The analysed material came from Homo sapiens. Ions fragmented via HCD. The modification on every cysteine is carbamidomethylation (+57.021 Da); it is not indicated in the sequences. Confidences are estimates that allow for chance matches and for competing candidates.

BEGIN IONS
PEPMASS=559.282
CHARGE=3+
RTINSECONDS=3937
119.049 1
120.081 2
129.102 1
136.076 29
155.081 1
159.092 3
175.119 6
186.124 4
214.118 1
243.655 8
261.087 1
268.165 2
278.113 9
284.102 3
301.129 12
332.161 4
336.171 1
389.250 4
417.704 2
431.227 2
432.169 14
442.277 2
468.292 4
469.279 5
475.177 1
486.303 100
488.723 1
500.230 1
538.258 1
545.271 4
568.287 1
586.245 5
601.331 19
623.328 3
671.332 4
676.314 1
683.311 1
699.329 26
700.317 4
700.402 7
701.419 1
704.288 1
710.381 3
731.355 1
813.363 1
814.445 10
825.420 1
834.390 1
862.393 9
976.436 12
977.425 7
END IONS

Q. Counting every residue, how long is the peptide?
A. 14 residues.

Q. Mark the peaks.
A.
* 175.119 = y1
* 389.250 = y3
* 486.303 = y4
* 243.655 = y4^2+
* 601.331 = y5
* 700.402 = y6
* 814.445 = y7
* 301.129 = b2
* 432.169 = b3
* 586.245 = b5
* 699.329 = b6
* 862.393 = b7
* 976.436 = b8
* 488.723 = b8^2+
* 538.258 = b9^2+
* 186.124 = y3-H2O^2+
* 468.292 = y4-H2O
* 469.279 = y4-NH3
* 671.332 = a6
* 155.081 = int(PG)
* 214.118 = int(NV)
* 268.165 = int(PGL)
* 278.113 = int(YN)
* 431.227 = int(PGLY)
* 545.271 = int(PGLYN)
* 136.076 = imm. Y

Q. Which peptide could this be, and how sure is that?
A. YHMPGLYNVDPTIR - 0.99

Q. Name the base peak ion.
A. m/z 486.303 = y4; the last 4 residues (PTIR), charge 1+.

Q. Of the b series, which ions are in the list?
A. b2, b3, b5, b6, b7, b8 and b9.

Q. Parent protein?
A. Arginine-glutamic acid dipeptide repeats protein (RERE, Q9P2R6), residues 1287 to 1300.